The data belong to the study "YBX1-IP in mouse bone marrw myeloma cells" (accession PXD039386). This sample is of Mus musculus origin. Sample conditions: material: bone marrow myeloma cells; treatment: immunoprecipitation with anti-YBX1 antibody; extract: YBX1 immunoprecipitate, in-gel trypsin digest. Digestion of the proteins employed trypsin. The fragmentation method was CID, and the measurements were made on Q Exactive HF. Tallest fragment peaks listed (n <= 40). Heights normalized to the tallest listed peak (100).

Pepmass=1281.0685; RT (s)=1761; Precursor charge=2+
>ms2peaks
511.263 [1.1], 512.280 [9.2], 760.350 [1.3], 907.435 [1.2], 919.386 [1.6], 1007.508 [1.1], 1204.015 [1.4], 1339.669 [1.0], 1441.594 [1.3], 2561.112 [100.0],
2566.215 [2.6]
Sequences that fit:
- (cam)-VPAGQSYFVDFGSTEC(cam)SC(cam)PPGGGK, 35%
Observed mass: 2560.122 Da
Explained peaks:
2561.112 → prec
512.280 → y(6)
919.386 → y(9)
760.350 → b(7)
907.435 → b(8)